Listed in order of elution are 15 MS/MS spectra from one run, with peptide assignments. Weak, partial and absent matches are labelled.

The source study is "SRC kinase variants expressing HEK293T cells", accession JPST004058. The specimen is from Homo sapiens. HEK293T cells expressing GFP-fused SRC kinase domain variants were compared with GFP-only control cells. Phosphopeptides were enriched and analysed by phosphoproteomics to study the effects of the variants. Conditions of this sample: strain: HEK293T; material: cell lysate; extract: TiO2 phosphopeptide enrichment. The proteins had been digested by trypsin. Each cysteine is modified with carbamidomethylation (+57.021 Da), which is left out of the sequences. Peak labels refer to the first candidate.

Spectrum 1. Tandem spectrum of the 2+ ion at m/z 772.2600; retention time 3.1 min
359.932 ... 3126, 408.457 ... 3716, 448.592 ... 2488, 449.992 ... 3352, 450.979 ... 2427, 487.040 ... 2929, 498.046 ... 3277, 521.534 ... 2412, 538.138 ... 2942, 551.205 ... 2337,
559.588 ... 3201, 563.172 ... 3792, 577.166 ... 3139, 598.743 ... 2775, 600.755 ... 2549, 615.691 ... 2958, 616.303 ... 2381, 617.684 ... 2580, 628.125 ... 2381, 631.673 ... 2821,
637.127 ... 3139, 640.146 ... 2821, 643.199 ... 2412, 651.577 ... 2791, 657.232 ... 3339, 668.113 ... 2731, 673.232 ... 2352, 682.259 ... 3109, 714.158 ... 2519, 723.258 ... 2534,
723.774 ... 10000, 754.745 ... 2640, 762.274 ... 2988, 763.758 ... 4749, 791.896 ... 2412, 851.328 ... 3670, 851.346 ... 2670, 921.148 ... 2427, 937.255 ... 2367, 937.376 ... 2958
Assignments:
  577.166 b10++
  657.232 y11++
  723.258 parent-H3PO4++
  763.758 parent-NH3++
  851.328 y7+
  937.255 b8+
Best candidate: DDSHS[Phospho]AEDSEDEK
Reliability: tentative
Not ruled out: DDS[Phospho]HSAEDSEDEK (doubtful)
Neutral mass: 1542.505 Da

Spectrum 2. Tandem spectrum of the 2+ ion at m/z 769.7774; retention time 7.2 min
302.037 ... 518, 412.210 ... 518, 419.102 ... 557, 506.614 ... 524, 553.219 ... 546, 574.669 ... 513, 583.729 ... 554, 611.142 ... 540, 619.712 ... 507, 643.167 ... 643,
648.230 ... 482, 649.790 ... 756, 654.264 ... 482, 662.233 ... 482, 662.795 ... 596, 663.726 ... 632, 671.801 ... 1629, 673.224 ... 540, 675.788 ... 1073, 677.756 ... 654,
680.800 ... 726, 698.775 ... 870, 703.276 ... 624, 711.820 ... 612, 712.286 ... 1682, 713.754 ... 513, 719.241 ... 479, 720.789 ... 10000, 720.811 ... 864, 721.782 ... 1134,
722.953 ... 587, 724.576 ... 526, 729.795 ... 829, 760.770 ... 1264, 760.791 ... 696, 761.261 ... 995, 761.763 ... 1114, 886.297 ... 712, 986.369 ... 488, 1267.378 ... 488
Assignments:
  553.219 y4+
  654.264 y5+
  662.233 y10++
  720.789 parent-H3PO4++
  760.770 parent-H2O++
  761.261 parent-NH3++
  761.763 parent-NH3++ isotope
Best candidate: SQGCS[Phospho]RETS[Phospho]PNR
Reliability: tentative
Not ruled out: S[Phospho]QGCSRETS[Phospho]PNR (doubtful); SQGCSRET[Phospho]S[Phospho]PNR (doubtful); SQGCS[Phospho]RET[Phospho]SPNR (doubtful)
Neutral mass: 1537.540 Da

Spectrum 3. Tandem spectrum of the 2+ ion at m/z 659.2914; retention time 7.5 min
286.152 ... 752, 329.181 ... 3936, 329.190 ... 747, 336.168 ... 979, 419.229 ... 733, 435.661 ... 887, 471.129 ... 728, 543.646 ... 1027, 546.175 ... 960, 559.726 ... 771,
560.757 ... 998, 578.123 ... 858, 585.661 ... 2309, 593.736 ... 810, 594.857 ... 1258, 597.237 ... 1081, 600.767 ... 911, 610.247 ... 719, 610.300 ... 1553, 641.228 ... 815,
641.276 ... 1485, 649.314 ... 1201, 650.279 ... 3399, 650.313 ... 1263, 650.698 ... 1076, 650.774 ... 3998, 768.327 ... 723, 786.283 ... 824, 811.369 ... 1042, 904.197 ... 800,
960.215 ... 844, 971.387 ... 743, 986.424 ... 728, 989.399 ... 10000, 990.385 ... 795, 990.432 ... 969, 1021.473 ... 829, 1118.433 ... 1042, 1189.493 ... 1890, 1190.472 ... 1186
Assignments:
  329.181 b3+
  419.229 y4+
  559.726 y9++
  610.300 parent-H3PO4++
  649.314 y6+
  650.279 parent-H2O++
  650.774 parent-NH3++
  971.387 y8-H2O+
  989.399 y8+
  1118.433 y9+
  1189.493 y10+
Best candidate: KAEPY[Phospho]ETSQGK
Reliability: confident
Not ruled out: none
PTMs: phosphorylation on Y5 | Precursor error: +2.5 ppm | Explained intensity: 51% | Neutral mass: 1316.568 Da

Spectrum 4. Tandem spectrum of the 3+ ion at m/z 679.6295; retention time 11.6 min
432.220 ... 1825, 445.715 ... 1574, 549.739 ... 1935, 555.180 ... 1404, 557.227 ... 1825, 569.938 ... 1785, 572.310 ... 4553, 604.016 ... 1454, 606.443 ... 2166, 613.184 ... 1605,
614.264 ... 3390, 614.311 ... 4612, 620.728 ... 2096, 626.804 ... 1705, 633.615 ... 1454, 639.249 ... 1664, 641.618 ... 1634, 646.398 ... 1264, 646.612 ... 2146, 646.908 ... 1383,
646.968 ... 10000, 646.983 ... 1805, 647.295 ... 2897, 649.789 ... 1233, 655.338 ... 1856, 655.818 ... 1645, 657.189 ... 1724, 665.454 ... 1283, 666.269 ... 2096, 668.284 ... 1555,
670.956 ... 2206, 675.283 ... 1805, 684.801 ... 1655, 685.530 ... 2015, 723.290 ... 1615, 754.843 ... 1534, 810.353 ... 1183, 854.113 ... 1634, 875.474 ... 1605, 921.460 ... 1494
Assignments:
  549.739 b9++
  572.310 y5+
  614.264 b10++
  646.968 parent-H3PO4+++
  649.789 b11++
  754.843 y13-H3PO4++
  810.353 y7+
Best candidate: TTVEERKS[Phospho]SEAS[Phospho]PTAQR
Reliability: tentative
Not ruled out: TTVEERKSS[Phospho]EAS[Phospho]PTAQR (doubtful); T[Phospho]TVEERKSSEAS[Phospho]PTAQR (doubtful); TT[Phospho]VEERKSSEAS[Phospho]PTAQR (doubtful)
Neutral mass: 2035.867 Da

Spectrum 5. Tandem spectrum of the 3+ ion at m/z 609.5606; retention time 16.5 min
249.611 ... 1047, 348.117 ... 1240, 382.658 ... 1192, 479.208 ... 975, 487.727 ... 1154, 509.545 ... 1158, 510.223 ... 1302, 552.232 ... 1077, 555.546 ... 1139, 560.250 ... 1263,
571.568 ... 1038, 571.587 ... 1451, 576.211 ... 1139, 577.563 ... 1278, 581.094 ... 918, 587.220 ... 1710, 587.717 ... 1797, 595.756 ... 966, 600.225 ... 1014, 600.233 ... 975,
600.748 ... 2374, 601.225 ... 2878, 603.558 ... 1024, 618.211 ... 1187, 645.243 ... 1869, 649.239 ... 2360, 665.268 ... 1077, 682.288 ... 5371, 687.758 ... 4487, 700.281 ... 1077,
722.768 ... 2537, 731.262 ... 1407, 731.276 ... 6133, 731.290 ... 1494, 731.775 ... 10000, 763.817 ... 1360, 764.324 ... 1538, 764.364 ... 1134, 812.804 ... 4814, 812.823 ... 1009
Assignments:
  348.117 b3-H2O+
  603.558 parent-H2O+++
  649.239 y5+
  682.288 y12-H3PO4++
  687.758 y11++
  722.768 y12-NH3++
  731.276 y12++
  731.775 y12++ isotope
  763.817 y13-H3PO4++
  764.324 y13-H3PO4++ isotope
  812.804 y13++
Best candidate: DSYSSSRS[Phospho]DLY[Phospho]SSGR
Reliability: doubtful
Not ruled out: DSYSSS[Phospho]RSDLY[Phospho]SSGR (doubtful); DSYSSSRS[Phospho]DLYS[Phospho]SGR (doubtful); DSYSSSRS[Phospho]DLYSS[Phospho]GR (doubtful)
Neutral mass: 1825.660 Da

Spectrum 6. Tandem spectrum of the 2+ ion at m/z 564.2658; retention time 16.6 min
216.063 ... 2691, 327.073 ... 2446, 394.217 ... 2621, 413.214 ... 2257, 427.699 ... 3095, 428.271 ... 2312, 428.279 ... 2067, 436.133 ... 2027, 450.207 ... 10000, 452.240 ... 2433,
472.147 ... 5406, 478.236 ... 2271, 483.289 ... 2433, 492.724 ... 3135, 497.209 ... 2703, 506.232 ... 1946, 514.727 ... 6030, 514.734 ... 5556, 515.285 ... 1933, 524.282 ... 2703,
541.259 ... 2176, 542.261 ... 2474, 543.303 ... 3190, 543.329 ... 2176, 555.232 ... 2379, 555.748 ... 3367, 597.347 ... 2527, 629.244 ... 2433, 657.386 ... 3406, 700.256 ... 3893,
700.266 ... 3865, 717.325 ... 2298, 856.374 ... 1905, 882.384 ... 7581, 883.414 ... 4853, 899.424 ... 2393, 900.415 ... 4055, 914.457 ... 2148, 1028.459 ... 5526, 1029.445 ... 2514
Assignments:
  428.271 y3+
  450.207 y6++
  472.147 b3+
  514.734 y7++
  515.285 parent-H3PO4++
  543.303 y4+
  555.748 parent-NH3++
  700.256 b5+
  856.374 b6+
  882.384 y6-NH3+
  899.424 y6+
  1028.459 y7+
Best candidate: VEY[Phospho]IDRPR
Reliability: confident
Not ruled out: none
PTMs: phosphorylation on Y3 | Precursor error: -0.2 ppm | Explained intensity: 40% | Neutral mass: 1126.517 Da

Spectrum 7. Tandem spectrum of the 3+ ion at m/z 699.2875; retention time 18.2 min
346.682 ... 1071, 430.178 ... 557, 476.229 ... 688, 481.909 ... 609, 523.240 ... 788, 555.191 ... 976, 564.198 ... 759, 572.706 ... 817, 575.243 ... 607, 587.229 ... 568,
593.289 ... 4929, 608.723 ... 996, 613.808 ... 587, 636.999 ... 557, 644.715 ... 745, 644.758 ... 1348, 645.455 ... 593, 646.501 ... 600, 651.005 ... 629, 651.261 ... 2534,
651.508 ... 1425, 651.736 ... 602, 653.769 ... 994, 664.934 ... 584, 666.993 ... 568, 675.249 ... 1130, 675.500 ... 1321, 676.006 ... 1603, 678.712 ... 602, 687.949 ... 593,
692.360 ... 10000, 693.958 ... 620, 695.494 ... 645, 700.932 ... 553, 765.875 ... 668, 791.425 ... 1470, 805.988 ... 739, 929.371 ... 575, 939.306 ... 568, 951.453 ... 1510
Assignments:
  346.682 y6++
  430.178 b8-H3PO4++
  476.229 y8++
  564.198 b10-H2O++
  593.289 y5+
  653.769 b12-H3PO4++
  692.360 y6+
  791.425 y7+
  939.306 b8-H2O+
  951.453 y8+
Best candidate: KEDDSS[Phospho]QSSTCVVDTTTR
Reliability: doubtful
Not ruled out: KEDDS[Phospho]SQSSTCVVDTTTR (doubtful); KEDDSSQS[Phospho]STCVVDTTTR (doubtful); KEDDSSQSS[Phospho]TCVVDTTTR (doubtful)
Neutral mass: 2094.841 Da

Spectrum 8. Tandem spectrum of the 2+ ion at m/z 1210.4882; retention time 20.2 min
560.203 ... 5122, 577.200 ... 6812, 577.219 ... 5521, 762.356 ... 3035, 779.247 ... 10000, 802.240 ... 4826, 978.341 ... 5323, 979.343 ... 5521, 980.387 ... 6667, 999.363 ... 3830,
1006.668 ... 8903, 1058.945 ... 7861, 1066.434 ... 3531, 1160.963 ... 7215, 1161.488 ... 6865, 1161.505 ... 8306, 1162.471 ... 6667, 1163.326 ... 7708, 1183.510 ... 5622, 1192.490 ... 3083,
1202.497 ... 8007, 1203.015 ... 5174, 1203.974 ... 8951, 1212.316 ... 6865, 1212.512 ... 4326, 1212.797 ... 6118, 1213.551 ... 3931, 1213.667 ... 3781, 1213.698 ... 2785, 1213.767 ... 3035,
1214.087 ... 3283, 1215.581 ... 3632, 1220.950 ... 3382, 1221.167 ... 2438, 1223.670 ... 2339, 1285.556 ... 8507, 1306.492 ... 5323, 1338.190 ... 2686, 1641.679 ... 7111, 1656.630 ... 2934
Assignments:
  577.200 b6+
  779.247 b8+
  978.341 b10+
  979.343 b10+ isotope
  1161.488 parent-H3PO4++
  1183.510 y10+
  1306.492 b14-H2O+
  1641.679 y15+
Best candidate: MGSDGESDQASATSSDEVQS[Phospho]PVR
Reliability: tentative
Not ruled out: none
Neutral mass: 2418.962 Da

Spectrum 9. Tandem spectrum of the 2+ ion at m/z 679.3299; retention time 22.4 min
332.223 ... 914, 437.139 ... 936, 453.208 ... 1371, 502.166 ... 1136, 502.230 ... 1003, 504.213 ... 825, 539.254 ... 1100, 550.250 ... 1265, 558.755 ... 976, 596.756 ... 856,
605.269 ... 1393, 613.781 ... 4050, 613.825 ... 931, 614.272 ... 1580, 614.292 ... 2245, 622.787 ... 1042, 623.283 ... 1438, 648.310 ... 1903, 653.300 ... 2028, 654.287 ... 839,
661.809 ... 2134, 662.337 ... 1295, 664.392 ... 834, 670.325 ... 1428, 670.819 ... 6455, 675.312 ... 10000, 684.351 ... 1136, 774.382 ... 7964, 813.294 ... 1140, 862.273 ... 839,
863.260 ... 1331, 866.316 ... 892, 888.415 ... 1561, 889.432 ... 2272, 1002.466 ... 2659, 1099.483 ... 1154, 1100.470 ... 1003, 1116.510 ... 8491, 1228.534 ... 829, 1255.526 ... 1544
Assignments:
  453.208 b4-NH3+
  550.250 y9-NH3++
  558.755 y9++
  613.781 y10-H2O++
  614.272 y10-NH3++
  622.787 y10++
  670.325 parent-H2O++
  670.819 parent-NH3++
  675.312 y5+
  774.382 y6+
  888.415 y7+
  1002.466 y8+
  1099.483 y9-NH3+
  1116.510 y9+
Best candidate: LQNNNVY[Phospho]TIAK
Reliability: confident
Not ruled out: none
PTMs: phosphorylation on Y7 | Precursor error: +1.0 ppm | Explained intensity: 60% | Neutral mass: 1356.645 Da

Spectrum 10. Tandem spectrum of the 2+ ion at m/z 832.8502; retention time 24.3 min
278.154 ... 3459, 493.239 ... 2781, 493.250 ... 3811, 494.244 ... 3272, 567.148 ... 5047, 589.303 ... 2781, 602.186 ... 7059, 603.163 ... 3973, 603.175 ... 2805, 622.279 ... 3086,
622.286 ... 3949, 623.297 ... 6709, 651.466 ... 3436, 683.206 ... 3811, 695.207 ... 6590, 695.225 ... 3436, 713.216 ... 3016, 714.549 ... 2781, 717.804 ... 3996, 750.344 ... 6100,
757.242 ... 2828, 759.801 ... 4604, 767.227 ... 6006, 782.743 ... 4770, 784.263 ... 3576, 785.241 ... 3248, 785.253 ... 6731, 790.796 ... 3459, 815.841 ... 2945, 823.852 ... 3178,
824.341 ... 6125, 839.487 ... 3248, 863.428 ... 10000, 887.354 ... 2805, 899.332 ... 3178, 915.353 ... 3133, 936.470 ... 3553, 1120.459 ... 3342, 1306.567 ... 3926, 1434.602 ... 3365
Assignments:
  278.154 y2+
  493.239 y4+
  602.186 int(TEY[Phospho]Q)
  603.175 b4+
  622.286 y5+
  713.216 b5-H2O+
  717.804 y11++
  750.344 y6+
  759.801 y12-NH3++
  784.263 b6-H2O+
  785.241 b6-NH3+
  823.852 parent-H2O++
  824.341 parent-NH3++
  863.428 y7+
  887.354 a7+
  915.353 b7+
  1434.602 y11+
Best candidate: ETEY[Phospho]QALQETNMK
Reliability: confident
Not ruled out: none
PTMs: phosphorylation on Y4 | Precursor error: +3.5 ppm | Explained intensity: 44% | Neutral mass: 1663.686 Da

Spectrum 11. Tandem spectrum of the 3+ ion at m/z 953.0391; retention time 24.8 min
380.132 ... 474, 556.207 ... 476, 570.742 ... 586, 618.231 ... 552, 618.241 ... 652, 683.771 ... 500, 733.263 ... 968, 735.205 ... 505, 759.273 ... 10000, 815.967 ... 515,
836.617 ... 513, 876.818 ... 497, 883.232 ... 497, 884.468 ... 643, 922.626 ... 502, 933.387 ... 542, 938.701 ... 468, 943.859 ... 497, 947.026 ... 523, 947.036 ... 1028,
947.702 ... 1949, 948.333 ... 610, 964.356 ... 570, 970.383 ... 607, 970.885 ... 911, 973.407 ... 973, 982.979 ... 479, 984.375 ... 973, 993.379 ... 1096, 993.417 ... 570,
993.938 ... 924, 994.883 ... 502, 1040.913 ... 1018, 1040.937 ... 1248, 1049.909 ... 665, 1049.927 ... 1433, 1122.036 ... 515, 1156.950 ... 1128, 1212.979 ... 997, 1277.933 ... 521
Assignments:
  618.241 b6+
  683.771 y10++
  733.263 b7+
  759.273 y5+
  947.036 parent-H2O+++
  970.383 y15++
  970.885 y15++ isotope
  973.407 y7+
  984.375 b18-H2O++
  993.379 b18++
  1040.913 b19-H2O++
  1049.927 b19++
  1212.979 y20++
Best candidate: DTSENADGQSDENKDDYTIPDEY[Phospho]R
Reliability: fairly confident
Not ruled out: none
PTMs: phosphorylation on Y23 | Precursor error: +2.5 ppm | Explained intensity: 55% | Neutral mass: 2856.095 Da

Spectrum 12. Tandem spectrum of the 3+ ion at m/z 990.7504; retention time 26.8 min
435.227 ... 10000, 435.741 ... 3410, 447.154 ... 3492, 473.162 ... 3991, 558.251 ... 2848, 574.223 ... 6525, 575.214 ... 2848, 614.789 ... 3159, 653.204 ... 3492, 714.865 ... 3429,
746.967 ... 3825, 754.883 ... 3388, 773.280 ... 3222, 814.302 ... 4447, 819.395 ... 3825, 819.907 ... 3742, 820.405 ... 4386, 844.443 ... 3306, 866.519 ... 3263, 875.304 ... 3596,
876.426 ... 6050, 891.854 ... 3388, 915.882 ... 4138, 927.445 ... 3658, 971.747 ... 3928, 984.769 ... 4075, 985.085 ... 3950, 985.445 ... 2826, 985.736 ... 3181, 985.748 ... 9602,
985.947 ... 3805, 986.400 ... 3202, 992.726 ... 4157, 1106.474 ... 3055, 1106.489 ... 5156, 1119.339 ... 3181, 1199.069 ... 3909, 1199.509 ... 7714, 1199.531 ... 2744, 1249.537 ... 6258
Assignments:
  435.227 y8++
  473.162 b4+
  819.395 y16++
  875.304 b7+
  876.426 y17++
  985.085 parent-NH3+++
  1249.537 y22++
Best candidate: NDQDTWDY[Phospho]TNPNLSGQGDPGSNPNKR
Reliability: tentative
Not ruled out: none
Neutral mass: 2969.229 Da

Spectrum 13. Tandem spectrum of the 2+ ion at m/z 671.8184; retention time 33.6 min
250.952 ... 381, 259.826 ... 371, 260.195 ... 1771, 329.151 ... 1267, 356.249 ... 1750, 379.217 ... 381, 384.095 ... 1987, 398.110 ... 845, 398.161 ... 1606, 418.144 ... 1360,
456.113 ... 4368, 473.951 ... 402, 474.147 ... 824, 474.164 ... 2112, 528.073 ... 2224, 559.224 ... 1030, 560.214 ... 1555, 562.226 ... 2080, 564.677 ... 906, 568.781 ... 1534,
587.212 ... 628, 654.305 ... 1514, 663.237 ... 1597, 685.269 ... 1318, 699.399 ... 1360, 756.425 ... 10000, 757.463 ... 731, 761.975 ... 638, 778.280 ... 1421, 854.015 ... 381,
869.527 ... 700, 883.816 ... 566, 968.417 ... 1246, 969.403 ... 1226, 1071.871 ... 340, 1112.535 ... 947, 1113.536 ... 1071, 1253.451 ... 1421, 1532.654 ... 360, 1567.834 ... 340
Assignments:
  260.195 y2+
  456.113 b3-H2O+
  587.212 b4+
  699.399 y6+
  756.425 y7+
  1112.535 y9+
  1113.536 y9+ isotope
Best candidate: ETY[Phospho]LGPNEVLK
Reliability: fairly confident
Not ruled out: none
PTMs: phosphorylation on Y3 | Precursor error: +0.4 ppm | Explained intensity: 36% | Neutral mass: 1341.622 Da

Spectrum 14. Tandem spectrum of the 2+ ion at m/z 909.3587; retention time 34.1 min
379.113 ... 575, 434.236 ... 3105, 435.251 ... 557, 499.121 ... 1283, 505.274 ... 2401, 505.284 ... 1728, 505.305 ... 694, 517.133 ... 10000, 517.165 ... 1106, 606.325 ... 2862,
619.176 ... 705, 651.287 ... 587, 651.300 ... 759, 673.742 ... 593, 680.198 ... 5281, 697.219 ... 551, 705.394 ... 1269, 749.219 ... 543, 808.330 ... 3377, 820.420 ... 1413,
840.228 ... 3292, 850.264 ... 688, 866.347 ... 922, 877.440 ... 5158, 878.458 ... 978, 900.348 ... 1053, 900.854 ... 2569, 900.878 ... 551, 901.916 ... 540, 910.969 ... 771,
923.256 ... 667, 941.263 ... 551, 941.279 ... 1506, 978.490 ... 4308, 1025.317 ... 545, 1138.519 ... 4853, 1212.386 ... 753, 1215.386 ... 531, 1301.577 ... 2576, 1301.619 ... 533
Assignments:
  434.236 y3+
  499.121 b4-H2O+
  505.274 y4+
  517.133 b4+
  606.325 y5+
  651.300 y11++
  680.198 b5+
  705.394 y6+
  808.330 y13++
  820.420 y7+
  840.228 b6+
  877.440 y8+
  900.348 parent-H2O++
  900.854 parent-NH3++
  923.256 b7-H2O+
  941.279 b7+
  978.490 y9+
  1138.519 y10+
  1212.386 b10+
  1301.577 y11+
Best candidate: SDAY[Phospho]YCTGDVTAWTK
Reliability: confident
Not ruled out: none
PTMs: phosphorylation on Y4 | Precursor error: +0.7 ppm | Explained intensity: 80% | Neutral mass: 1816.703 Da

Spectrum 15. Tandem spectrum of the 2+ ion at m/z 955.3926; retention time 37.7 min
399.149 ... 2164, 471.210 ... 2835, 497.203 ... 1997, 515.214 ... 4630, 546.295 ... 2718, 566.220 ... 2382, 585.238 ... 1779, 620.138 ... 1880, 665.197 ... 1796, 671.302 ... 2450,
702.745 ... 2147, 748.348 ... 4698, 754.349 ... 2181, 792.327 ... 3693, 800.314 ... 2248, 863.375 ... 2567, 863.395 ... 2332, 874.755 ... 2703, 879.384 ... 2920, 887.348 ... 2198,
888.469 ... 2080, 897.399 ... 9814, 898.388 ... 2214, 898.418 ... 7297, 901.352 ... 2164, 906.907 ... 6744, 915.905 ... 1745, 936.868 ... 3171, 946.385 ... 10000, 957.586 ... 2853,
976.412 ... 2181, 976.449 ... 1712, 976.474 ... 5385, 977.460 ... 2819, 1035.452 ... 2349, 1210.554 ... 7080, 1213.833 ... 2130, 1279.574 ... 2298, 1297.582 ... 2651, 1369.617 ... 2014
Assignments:
  515.214 b6-H3PO4+
  546.295 y4+
  748.348 y6+
  863.375 y7+
  946.385 parent-H2O++
  976.449 y8+
  1210.554 y10+
  1279.574 y11-H2O+
  1297.582 y11+
Best candidate: TDASS[Phospho]ASSFLDSDELER
Reliability: tentative
Not ruled out: TDAS[Phospho]SASSFLDSDELER (doubtful); TDASSAS[Phospho]SFLDSDELER (doubtful); T[Phospho]DASSASSFLDSDELER (doubtful)
Neutral mass: 1908.771 Da